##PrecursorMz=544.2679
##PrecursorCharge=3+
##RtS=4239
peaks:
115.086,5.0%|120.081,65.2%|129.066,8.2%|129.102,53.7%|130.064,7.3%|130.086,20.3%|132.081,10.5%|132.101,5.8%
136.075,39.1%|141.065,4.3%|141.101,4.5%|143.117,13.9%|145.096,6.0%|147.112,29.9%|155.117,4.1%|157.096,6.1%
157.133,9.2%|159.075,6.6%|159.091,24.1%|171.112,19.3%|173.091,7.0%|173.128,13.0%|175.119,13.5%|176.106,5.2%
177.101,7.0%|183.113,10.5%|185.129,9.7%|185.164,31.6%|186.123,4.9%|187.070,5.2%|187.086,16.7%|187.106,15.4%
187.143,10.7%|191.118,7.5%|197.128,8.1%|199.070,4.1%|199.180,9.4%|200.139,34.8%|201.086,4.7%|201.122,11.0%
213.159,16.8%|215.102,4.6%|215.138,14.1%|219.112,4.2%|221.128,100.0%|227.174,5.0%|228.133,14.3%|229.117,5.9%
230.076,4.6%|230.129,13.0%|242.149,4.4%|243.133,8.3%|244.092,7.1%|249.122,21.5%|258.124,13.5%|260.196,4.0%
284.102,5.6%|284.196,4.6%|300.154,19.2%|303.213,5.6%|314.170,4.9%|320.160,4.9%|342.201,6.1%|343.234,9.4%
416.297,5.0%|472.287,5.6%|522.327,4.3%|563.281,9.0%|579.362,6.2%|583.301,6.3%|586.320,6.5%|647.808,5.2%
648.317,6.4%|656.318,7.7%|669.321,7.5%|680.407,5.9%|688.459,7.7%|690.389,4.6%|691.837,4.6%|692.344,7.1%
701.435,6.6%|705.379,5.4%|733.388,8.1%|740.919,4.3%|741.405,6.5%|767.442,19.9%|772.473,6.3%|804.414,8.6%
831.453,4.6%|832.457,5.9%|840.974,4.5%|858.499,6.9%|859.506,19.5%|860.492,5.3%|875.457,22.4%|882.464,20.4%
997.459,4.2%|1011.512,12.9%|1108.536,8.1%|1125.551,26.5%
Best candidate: TFAWNEDSTYIRK [99%]
Modified residues: none
Chemical formula: C74H107N19O23
Monoisotopic mass: 1629.7787 Da
Error: +1.9 ppm
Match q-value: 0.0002
Annotated peaks:
147.112,y1
303.213,y2
416.297,y3
579.362,y4
680.407,y5
767.442,y6
882.464,y7
1011.512,y8
1125.551,y9
563.281,y9++
656.318,y10++
691.837,y11++
249.122,b2
320.160,b3
129.102,y1-H2O
130.086,y1-NH3
200.139,y3-NH3++
647.808,y10-NH3++
221.128,a2
191.118,int. FA-CO
219.112,int. FA
230.129,int. AW-CO
244.092,int. NE
258.124,int. AW
120.081,imm. F
136.075,imm. Y
159.091,imm. W
692.344,y11++ isotope

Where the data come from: Experimental condition: organism: Homo sapiens; material: dental calculus (archaeological). Peptides were generated by digestion with trypsin. Mass spectrometer Q Exactive Plus, fragmentation HCD.